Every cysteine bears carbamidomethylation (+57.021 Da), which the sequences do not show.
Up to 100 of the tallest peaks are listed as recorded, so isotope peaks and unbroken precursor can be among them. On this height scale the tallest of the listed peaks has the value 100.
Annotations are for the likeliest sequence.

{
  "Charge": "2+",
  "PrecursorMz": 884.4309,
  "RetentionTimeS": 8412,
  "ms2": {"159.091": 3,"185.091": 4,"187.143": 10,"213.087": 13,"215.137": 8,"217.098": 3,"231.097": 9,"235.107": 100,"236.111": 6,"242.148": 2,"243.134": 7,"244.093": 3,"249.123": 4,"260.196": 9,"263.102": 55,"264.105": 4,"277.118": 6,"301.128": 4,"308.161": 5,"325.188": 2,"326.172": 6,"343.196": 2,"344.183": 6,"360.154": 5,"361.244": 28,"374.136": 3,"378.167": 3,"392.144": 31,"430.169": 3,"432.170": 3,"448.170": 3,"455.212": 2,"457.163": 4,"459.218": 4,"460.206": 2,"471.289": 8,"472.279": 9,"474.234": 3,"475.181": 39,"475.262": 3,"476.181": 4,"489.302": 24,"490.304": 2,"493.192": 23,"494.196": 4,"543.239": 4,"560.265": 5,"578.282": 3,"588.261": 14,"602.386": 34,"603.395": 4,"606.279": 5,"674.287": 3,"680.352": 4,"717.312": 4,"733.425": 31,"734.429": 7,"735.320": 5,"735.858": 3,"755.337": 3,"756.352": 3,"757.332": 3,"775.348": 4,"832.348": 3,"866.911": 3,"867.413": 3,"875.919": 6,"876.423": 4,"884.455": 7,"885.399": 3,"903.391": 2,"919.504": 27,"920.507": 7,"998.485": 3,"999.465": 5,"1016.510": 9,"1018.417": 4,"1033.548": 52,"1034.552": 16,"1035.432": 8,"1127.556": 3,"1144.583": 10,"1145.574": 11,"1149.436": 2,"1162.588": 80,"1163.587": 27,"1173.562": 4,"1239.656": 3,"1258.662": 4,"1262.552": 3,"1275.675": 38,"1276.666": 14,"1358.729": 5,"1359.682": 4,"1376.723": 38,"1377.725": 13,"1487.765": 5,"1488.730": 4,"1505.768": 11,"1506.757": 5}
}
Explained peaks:
159.09: Imm-W
187.14: int. TL-CO
213.09: int. ET-H2O
215.14: int. TL
231.10: int. ET
235.11: a2
236.11: a2 iso1
242.15: int. LQ
243.13: int. LE
244.09: int. EN
249.12: int. FE-CO
260.20: y2
263.10: b2
264.11: b2 iso1
277.12: int. FE
301.13: int. NW
325.19: int. LQT-H2O
326.17: int. ETL-H2O
343.20: int. LQT
344.18: int. ETL
360.15: int. FET-H2O
361.24: y3
374.14: b3-H2O
378.17: int. FET
392.14: b3
430.17: int. ENW
432.17: int. NWM
471.29: y4-H2O
472.28: y4-NH3
474.23: int. MLQT
475.18: b4-H2O
476.18: b4-H2O iso1
489.30: y4
490.30: y4 iso1
493.19: b4
494.20: b4 iso1
578.28: a5
588.26: b5-H2O
602.39: y5
603.40: y5 iso1
606.28: b5
680.35: y11-NH3 2+
717.31: b6-H2O
733.43: y6
734.43: y6 iso1
735.32: b6
875.92: parent-NH3 2+
876.42: parent-NH3 2+ iso1
919.50: y7
920.51: y7 iso1
1018.42: b8-NH3
1033.55: y8
1034.55: y8 iso1
1035.43: b8
1144.58: y9-H2O
1145.57: y9-NH3
1162.59: y9
1163.59: y9 iso1
1275.68: y10
1359.68: y11-NH3
1376.72: y11
1377.73: y11 iso1
1487.77: y12-H2O
1488.73: y12-NH3
1505.77: y12
Candidates:
1. DFETLENWMLQTLK: 99%
PTMs: none
Monoisotopic mass: 1766.8549 Da
Error: -4.3 ppm
Intensity explained: 87%
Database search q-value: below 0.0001
Observed mass: 1766.847 Da

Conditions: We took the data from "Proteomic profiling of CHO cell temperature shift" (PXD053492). Species of origin: Cricetulus griseus. Sample details: strain: CHO-K1 (monoclonal antibody producing); material: cells; medium: SFM-II; treatment: temperature shift to 31 °C. The proteins had been digested by trypsin. Instrument used: Orbitrap Eclipse. Fragmentation used: HCD.